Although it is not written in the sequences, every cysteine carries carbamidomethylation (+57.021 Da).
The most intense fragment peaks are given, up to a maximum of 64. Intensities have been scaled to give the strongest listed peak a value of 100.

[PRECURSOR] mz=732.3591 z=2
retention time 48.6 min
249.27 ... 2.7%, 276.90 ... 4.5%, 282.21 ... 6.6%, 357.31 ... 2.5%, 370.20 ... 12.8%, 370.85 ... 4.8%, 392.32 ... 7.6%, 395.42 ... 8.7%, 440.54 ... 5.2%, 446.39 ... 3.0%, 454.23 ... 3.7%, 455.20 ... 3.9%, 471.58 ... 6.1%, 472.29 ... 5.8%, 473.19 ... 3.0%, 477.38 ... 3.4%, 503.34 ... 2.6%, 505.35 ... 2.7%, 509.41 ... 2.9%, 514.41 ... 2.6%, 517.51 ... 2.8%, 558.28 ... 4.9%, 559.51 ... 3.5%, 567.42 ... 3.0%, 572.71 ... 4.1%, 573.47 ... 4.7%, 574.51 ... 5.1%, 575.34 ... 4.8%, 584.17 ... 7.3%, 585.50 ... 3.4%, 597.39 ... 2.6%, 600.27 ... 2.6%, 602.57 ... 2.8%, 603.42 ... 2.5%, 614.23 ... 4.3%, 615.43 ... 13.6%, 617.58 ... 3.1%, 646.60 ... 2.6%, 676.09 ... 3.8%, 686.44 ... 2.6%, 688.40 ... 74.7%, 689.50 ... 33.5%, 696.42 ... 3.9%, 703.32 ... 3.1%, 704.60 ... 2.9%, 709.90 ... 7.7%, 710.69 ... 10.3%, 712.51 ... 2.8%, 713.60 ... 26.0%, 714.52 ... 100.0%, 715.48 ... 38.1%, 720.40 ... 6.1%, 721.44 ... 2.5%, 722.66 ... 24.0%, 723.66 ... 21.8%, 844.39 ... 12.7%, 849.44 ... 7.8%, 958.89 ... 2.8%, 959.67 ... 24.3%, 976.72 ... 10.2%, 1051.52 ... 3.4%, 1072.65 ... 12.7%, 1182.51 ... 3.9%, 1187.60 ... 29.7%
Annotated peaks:
1187.60,y10
959.67,y8
615.43,y5
844.39,y7
1072.65,y9
395.42,y3
849.44,b7
392.32,b3
282.21,y2
558.28,y4
1182.51,b10
477.38,a4
1051.52,b9-H2O
712.51,y6-H2O
505.35,b4
249.27,a2
597.39,y5-H2O
Peptide call: LYDLDNDGYITR(+6.02)
ID confidence: 0.99
Modifications: a heavy SILAC label on R12
Formula: C58[13C]6H96N16O23
Calculated monoisotopic mass: 1462.7036 Da
Precursor mass error: +0.1 ppm
Matched intensity: 23%
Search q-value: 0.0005
Species: Mus musculus

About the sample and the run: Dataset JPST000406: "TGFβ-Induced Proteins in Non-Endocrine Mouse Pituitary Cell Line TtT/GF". In terms of species, the sample is from Mus musculus. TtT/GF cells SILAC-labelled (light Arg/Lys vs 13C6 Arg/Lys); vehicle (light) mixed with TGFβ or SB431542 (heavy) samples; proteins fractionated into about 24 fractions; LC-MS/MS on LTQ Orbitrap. Sample conditions: strain: TtT/GF; material: cultured cells; silac mix: vehicle (light) and TGFβ (heavy); fraction: fraction 1. Protein cleavage by trypsin. Instrument = LTQ Orbitrap. Fragment tolerance: 0.5 m/z.